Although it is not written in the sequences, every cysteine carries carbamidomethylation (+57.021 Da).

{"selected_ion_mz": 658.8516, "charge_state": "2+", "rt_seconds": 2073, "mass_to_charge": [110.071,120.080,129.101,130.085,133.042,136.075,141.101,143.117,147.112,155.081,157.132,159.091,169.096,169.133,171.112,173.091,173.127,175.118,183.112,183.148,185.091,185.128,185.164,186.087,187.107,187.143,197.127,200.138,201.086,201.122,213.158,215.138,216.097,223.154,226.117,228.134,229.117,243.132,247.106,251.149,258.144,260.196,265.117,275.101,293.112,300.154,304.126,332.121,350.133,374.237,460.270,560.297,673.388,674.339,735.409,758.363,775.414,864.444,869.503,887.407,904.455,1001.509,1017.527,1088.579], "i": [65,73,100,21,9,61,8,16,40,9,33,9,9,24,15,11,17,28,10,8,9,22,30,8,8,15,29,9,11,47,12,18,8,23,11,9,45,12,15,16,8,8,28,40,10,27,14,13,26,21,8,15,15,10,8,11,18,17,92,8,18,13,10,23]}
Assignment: VEALESEVAELK - firm
Modifications: none
Molecular formula: C57H97N13O22
Monoisotopic mass: 1315.6871 Da
Mass error: +1.2 ppm
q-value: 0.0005
Observed mass: 1315.689 Da
Identified fragments:
- y1-H2O, 129.101
- y1-NH3, 130.085
- y1, 147.112
- a2, 201.122
- b2, 229.117
- y2, 260.196
- b3, 300.154
- y4, 460.270
- b7, 758.363
- y7, 775.414
- y8, 904.455
- y9, 1017.527
- y10, 1088.579

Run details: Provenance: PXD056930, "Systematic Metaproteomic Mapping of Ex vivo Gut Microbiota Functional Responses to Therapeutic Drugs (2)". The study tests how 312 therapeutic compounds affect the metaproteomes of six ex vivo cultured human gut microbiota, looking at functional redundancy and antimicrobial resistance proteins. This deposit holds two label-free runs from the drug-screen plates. Sample details: organism: human gut metagenome; material: feces (ex vivo cultured gut microbiota). Protease: trypsin. The fragmentation method was HCD, and the measurements were made on Orbitrap Exploris 480.